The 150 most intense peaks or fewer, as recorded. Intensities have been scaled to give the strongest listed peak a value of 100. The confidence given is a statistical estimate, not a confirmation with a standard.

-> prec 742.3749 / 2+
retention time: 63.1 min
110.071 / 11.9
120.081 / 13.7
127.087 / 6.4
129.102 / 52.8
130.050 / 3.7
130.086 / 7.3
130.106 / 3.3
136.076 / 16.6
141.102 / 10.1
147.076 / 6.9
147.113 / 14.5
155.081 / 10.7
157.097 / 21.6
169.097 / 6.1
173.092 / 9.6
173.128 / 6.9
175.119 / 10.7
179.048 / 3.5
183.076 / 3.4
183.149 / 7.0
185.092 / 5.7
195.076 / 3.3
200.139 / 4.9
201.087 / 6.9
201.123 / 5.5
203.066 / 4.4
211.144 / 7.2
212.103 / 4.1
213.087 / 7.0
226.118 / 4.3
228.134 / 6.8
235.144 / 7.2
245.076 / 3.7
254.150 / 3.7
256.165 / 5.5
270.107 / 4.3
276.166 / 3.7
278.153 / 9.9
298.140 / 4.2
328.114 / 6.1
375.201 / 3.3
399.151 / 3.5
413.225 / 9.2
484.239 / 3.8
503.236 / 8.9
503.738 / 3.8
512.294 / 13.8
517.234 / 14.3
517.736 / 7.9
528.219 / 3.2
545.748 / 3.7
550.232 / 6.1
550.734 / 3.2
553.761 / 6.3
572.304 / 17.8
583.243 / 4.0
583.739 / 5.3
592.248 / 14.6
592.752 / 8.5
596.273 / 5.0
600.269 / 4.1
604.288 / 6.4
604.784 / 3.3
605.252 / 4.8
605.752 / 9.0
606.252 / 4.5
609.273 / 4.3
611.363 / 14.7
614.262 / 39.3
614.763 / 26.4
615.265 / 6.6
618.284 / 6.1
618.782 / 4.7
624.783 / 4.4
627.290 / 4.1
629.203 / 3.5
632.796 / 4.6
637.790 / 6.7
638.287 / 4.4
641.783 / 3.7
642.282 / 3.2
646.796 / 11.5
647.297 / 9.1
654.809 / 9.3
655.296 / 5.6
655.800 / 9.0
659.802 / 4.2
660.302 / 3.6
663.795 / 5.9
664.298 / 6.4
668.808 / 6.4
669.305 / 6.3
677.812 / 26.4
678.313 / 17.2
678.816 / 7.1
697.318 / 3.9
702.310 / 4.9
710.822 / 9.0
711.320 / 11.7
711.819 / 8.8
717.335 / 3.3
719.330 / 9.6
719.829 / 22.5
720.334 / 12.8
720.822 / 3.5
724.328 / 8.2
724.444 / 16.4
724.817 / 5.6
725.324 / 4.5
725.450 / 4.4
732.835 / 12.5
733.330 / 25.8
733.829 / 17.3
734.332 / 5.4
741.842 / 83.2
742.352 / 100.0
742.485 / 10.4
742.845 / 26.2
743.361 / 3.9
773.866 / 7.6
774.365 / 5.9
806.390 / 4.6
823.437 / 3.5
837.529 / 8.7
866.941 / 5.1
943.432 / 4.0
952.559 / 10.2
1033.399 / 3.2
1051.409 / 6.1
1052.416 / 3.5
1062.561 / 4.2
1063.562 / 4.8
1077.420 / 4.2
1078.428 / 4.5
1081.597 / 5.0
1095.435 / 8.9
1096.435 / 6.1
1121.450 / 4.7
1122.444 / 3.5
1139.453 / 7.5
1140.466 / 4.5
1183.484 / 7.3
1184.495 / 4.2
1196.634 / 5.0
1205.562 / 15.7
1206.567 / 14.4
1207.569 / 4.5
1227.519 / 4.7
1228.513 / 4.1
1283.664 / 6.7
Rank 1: EASDEDLLVVHTR [0.99]
Elemental formula: C62H102N18O24; Error: +2.6 ppm; Cleavages seen: 11 of 12; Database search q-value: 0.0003; Protein: Histone deacetylase 11 (HDAC11, A0ABI0P5M9); Organism: Bos taurus; Residues whose order the peaks leave open: E1-A2
Matched peaks:
724.444	y6+
611.363	y5+
512.294	y4+
110.071	Imm-H
175.119	y1+
952.559	y8+
173.092	a2+
413.225	y3+
837.529	y7+
201.087	b2+
1283.664	y11+
1196.634	y10+
1081.597	y9+
725.450	y6+ isotope
270.107	b3-H2O+
276.166	y2+
629.203	b6-H2O+
183.076	b2-H2O+

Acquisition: Species: Bos taurus. Conditions of this sample: material: rod outer segment membranes. The protease here was trypsin. Instrument: Orbitrap Exploris 480, HCD.